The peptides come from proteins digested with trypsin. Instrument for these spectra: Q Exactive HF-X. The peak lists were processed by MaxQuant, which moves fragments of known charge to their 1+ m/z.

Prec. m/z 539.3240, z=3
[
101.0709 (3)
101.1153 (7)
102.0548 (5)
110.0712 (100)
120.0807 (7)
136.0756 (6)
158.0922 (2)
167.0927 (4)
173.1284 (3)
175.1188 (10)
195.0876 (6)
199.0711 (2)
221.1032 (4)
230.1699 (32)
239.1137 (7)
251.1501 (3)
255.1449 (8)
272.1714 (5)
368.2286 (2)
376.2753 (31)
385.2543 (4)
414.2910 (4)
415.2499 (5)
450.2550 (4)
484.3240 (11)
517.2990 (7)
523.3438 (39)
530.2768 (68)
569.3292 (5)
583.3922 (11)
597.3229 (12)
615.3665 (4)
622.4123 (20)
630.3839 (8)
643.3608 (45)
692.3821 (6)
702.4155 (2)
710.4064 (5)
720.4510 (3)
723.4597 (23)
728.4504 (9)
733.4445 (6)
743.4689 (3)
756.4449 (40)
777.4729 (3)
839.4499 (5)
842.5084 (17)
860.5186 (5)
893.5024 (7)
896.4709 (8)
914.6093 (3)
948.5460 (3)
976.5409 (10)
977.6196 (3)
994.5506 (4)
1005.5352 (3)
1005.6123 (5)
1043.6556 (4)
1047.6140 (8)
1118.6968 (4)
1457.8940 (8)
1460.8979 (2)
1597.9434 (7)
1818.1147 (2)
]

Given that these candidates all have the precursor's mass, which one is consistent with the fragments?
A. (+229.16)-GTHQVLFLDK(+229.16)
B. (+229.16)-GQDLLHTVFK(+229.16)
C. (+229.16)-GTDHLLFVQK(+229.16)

Best fit: B
b and y ions with a match: 1 for A, 11 for B and 1 for C.

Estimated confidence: 99%
Peak identities: immonium Q = 101.0709, immonium H = 110.0712, immonium F = 120.0807, int(HT-H2O) = 221.1032, intact tag = 230.1699, int(HT) = 239.1137, int(LH) = 251.1501, y1+ = 376.2753, b2+ = 415.2499, y2+ = 523.3438, b3+ = 530.2768, a4+ = 615.3665, y3+ = 622.4123, b4+ = 643.3608, y4+ = 723.4597, a5+ = 728.4504, b5+ = 756.4449, y5-H2O+ = 842.5084, y5+ = 860.5186, b6+ = 893.5024, b7-H2O+ = 976.5409, b7+ = 994.5506